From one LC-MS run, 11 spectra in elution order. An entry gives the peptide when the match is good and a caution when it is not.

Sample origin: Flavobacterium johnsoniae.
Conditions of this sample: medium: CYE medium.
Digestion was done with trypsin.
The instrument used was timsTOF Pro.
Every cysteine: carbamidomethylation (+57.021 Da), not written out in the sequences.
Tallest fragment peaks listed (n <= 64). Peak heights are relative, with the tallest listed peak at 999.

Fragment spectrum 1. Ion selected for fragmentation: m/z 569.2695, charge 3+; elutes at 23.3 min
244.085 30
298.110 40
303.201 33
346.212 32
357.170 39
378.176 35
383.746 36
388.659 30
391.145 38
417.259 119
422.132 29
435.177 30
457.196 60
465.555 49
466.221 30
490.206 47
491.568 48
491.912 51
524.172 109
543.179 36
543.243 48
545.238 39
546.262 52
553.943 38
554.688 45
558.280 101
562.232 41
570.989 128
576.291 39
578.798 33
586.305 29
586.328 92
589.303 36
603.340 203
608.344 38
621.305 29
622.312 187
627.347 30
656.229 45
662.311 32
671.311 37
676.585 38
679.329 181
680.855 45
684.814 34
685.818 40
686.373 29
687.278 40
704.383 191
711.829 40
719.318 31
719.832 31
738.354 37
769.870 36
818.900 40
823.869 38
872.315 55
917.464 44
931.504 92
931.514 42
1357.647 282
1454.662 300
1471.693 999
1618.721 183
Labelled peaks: {"417.259": "y3 +NRK", "603.340": "y4 +W", "704.383": "y5 +T", "931.514": "y7 +NI", "578.798": "y10²⁺ +GGE[Dehydrated]", "622.312": "y11²⁺ +S", "1357.647": "y12 +N", "679.329": "y12²⁺", "1471.693": "y13 +N", "586.305": "y4-NH3", "686.373": "y5-H2O", "1454.662": "y13-NH3", "872.315": "b9-NH3", "558.280": "TWNR internal"}
Call: AYNNSGGE[Dehydrated]NITWNRK (moderate, 75%); alternatively AYNNS[Dehydrated]GGENITWNRK (very low, 10%)
Positional isomers that this scan does not fully resolve.

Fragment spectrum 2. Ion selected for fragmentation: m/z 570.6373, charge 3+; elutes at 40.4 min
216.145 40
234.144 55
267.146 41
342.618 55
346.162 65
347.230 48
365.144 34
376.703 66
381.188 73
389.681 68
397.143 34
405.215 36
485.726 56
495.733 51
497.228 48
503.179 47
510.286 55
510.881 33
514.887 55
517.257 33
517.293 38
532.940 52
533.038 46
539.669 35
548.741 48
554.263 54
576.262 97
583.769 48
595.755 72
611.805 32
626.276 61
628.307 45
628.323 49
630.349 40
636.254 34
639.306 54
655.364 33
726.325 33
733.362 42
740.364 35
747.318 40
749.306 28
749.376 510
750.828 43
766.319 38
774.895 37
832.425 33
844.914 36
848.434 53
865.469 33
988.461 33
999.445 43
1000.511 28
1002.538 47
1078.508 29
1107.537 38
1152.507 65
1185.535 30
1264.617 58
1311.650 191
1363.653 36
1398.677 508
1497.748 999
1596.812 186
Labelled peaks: {"234.144": "y2 +SK", "347.230": "y3 +I", "510.286": "y4 +Y", "865.469": "y7 +NLQ", "1002.538": "y8 +H", "1311.650": "y11 +GHD", "1398.677": "y12 +S", "1497.748": "y13 +V", "749.376": "y13²⁺", "1596.812": "y14 +V", "532.940": "y14³⁺", "740.364": "y13-H2O²⁺", "381.188": "VSGH internal", "405.215": "LQY internal"}
Call: IVVSGHDHNLQYISK (very high, 99%)

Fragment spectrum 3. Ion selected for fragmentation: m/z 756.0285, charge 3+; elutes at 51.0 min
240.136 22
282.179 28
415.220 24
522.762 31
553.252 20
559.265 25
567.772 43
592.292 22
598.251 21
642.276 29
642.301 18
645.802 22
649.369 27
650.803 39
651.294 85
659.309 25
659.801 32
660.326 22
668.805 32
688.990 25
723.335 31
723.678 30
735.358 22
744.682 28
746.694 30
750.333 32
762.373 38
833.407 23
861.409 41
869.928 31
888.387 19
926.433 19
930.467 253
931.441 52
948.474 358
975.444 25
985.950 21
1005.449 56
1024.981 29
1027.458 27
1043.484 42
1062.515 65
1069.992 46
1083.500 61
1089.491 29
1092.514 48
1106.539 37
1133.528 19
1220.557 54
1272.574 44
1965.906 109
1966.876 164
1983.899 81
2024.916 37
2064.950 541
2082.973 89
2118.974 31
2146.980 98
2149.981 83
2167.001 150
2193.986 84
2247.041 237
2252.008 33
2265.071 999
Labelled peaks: no assignments
Call: not identified

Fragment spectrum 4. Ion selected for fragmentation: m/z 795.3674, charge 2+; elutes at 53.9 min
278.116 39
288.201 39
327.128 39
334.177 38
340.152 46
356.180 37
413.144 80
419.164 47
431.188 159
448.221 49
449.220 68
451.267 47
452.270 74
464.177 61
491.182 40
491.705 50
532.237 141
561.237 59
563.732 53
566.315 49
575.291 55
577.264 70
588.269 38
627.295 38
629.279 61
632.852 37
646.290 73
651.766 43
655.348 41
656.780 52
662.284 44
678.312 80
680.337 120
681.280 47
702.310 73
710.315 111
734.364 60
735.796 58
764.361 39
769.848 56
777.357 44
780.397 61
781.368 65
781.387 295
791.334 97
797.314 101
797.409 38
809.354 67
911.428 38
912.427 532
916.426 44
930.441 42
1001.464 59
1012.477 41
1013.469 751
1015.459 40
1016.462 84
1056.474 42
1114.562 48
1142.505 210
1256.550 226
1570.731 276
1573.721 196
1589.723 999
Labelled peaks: {"288.201": "y2 +LR", "451.267": "y3 +Y", "680.337": "y5 +NN[Deamidated]", "781.387": "y6 +T", "912.427": "y7 +M", "1013.469": "y8 +T", "1142.505": "y9 +E", "1256.550": "y10 +N", "710.315": "y11²⁺ +Y", "334.177": "b3 +LGY", "448.221": "b4 +N", "577.264": "b5 +E", "678.312": "b6 +T", "809.354": "b7 +M", "764.361": "y6-NH3", "431.188": "b4-NH3", "791.334": "b7-H2O", "1589.723": "prec", "278.116": "YN internal", "464.177": "GYNE internal"}
Call: LGYNETMTNN[Deamidated]YLR (moderate, 80%); alternatively LGYNETMTN[Deamidated]NYLR (very low, 20%)
Positional isomers that this scan does not fully resolve.

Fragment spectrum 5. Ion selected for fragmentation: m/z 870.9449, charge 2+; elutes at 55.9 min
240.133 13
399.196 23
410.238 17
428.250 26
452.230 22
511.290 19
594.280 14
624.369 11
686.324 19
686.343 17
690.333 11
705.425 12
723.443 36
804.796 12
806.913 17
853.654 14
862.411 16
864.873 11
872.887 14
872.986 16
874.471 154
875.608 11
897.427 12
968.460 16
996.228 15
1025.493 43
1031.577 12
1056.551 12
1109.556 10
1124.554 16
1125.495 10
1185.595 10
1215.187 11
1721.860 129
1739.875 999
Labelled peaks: {"452.230": "y3 +YNR", "686.324": "y5 +AY", "968.460": "y7-NH3", "240.133": "b2-NH3", "410.238": "b4-NH3", "1739.875": "prec"}
Call: QKIGEQAWIAYYNR via the M+1 peak (very low, 25%); alternatively QKIGEQ[Deamidated]AWIAYYNR (very low, 20%)

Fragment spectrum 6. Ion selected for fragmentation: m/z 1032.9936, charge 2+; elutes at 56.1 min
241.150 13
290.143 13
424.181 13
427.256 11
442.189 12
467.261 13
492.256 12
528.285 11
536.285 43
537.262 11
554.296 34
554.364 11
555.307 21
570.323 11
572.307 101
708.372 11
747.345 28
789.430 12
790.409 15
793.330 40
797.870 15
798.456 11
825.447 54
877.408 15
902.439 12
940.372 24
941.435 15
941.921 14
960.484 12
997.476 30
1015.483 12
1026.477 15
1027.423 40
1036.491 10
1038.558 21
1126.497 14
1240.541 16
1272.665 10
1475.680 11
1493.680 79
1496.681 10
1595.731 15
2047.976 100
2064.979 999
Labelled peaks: {"290.143": "y2 +N[Deamidated]R", "793.330": "y7", "1027.423": "y9 +SF", "1126.497": "y10 +V", "1240.541": "y11 +N", "1493.680": "y14 +PGV", "747.345": "y14²⁺", "797.870": "y15²⁺ +T", "997.476": "y19²⁺", "572.307": "b6", "825.447": "b9 +PGV", "1038.558": "b11 +NV", "1272.665": "b13 +SF", "1475.680": "y14-H2O", "554.296": "b6-H2O", "708.372": "b8-H2O", "2064.979": "prec", "467.261": "PGVNV internal"}
Call: ALQGTTPGVNVSFNSGNMN[Deamidated]R (low, 60%); alternatively ALQGTTPGVNVSFNSGN[Deamidated]MNR (very low, 10%); alternatively ALQGTTPGVNVSFN[Deamidated]SGNMNR (very low, 10%)
Positional isomers that this scan does not fully resolve.

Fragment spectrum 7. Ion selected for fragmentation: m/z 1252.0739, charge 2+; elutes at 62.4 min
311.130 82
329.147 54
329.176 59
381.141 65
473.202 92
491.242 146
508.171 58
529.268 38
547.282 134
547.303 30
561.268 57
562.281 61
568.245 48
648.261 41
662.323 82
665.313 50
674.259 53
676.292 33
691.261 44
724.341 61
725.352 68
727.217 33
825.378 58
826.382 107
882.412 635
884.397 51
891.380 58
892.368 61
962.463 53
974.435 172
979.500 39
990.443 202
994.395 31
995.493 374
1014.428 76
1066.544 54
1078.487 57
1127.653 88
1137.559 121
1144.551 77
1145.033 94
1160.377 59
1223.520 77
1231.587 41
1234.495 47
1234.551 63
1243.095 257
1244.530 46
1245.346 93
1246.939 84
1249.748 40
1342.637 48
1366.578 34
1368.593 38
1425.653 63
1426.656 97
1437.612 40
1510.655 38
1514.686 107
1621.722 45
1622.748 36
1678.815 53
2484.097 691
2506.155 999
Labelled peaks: {"561.268": "y5", "724.341": "y6 +Y", "825.378": "y7 +T", "882.412": "y8 +G", "995.493": "y9 +L", "1066.544": "y10 +A", "1137.559": "y11 +A", "1426.656": "y14 +SSN[Deamidated]", "329.176": "b3 +TNI", "547.282": "b5 +FA", "662.323": "b6 +D", "891.380": "b8 +DN", "990.443": "b9 +V", "1366.578": "b13", "1437.612": "b14 +A", "1621.722": "b16 +AL", "473.202": "y4-NH3", "529.268": "b5-H2O", "329.147": "DNV internal"}
Call: TNIFADDNVSSSN[Deamidated]AALGTYASNNR (high, 95%)

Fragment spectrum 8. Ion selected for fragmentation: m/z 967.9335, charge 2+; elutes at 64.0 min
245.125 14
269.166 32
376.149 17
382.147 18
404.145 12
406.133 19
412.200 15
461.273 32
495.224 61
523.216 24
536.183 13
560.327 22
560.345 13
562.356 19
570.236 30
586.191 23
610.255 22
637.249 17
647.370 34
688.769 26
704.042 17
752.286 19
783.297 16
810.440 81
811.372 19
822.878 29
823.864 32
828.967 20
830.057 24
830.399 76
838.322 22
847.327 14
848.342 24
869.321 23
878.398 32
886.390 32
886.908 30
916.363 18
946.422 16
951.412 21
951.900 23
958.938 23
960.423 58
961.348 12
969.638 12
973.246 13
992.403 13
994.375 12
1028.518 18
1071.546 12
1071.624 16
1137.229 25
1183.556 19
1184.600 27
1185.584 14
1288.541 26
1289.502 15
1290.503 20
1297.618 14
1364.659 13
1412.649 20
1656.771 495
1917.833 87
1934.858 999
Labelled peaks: {"461.273": "y4", "560.345": "y5 +V", "647.370": "y6 +S", "810.440": "y7 +Y", "1183.556": "y10 +NQM", "1297.618": "y11 +N", "1412.649": "y12 +N[Deamidated]", "1656.771": "y14 +PF", "886.390": "y15²⁺ +D", "376.149": "b3 +YDP", "523.216": "b4 +F", "752.286": "b6 +N[Deamidated]N", "994.375": "b8 +NQ", "495.224": "a4", "958.938": "prec-H2O²⁺", "1934.858": "prec"}
Call: YDPFN[Deamidated]NNQMYSVNSIK (high, 85%); alternatively YDPFNN[Deamidated]NQMYSVNSIK (very low, 15%)
Positional isomers that this scan does not fully resolve.

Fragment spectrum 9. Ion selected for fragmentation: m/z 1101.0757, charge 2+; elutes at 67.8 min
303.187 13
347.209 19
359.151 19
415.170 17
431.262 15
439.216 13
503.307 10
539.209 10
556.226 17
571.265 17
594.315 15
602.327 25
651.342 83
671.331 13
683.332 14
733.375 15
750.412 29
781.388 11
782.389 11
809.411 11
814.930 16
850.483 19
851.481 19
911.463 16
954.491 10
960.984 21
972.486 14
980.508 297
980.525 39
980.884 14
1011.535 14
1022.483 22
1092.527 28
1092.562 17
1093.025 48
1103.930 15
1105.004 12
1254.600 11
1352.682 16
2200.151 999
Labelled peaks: {"431.262": "y4", "594.315": "y5 +Y", "651.342": "y6 +G", "750.412": "y7 +V", "980.508": "y18²⁺", "683.332": "b6", "911.463": "b8 +N[Deamidated]L", "1352.682": "b12", "733.375": "y7-NH3", "814.930": "y15-H2O²⁺", "1092.562": "prec-NH3²⁺"}
Call: LQPESQN[Deamidated]LNEVVVVGYGVQK (low, 40%); alternatively LQPESQNLN[Deamidated]EVVVVGYGVQK (low, 40%)
Positional isomers that this scan does not fully resolve.

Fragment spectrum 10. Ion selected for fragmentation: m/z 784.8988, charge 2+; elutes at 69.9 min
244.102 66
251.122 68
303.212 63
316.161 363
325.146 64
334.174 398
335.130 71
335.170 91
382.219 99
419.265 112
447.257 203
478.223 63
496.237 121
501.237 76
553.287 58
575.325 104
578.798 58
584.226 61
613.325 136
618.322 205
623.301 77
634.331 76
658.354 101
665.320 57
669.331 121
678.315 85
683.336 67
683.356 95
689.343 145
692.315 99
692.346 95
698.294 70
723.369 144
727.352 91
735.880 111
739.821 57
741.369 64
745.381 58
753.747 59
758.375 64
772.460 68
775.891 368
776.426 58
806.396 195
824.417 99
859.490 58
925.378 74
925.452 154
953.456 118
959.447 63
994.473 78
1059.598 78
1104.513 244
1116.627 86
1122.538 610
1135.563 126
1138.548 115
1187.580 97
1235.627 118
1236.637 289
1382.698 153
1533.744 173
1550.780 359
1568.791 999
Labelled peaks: {"496.237": "y4", "723.369": "y6 +NL", "824.417": "y7 +T", "925.452": "y8 +T", "994.473": "y9 +S[Dehydrated]", "1122.538": "y10 +Q", "1235.627": "y11 +L", "618.322": "y11²⁺", "1382.698": "y12 +F", "334.174": "b3 +VSF", "447.257": "b4 +L", "575.325": "b5 +Q", "745.381": "b7 +S[Dehydrated]T", "478.223": "y4-H2O", "806.396": "y7-H2O", "1104.513": "y10-H2O", "683.336": "y12-NH3²⁺", "316.161": "b3-H2O", "419.265": "a4", "775.891": "prec-H2O²⁺", "1568.791": "prec"}
Call: VSFLQS[Dehydrated]TTNLDFSK (moderate, 80%); alternatively VSFLQSTT[Dehydrated]NLDFSK (very low, 10%)
Positional isomers that this scan does not fully resolve.

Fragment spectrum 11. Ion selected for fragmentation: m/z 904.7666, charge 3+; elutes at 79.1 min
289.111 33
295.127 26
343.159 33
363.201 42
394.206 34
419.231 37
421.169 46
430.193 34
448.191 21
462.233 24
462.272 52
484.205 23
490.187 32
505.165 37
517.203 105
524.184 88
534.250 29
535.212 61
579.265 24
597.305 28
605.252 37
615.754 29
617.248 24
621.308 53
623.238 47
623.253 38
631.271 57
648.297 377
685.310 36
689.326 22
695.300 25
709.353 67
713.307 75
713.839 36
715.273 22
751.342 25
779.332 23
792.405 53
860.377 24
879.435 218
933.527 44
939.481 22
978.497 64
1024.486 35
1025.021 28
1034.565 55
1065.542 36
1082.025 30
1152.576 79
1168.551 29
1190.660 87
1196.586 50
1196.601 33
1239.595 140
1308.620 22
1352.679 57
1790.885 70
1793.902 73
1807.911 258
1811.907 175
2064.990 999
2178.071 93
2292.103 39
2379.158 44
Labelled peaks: {"363.201": "y3 +FS[Dehydrated]K", "462.272": "y4 +V", "792.405": "y7 +GSW", "879.435": "y8 +S", "978.497": "y9 +V", "1065.542": "y10 +S", "1152.576": "y11 +S", "1239.595": "y12 +S", "1352.679": "y13 +I", "2064.990": "y20", "2178.071": "y21 +L", "2292.103": "y22 +N", "2379.158": "y23 +S", "421.169": "b4", "535.212": "b5 +N", "648.297": "b6 +L", "1024.486": "y20-NH3²⁺", "517.203": "b5-H2O", "631.271": "b6-NH3", "430.193": "DNSL internal", "462.233": "FSNL internal"}
Call: DAFSNLPADDNSLISSSVSGSWVFS[Dehydrated]K (high, 85%)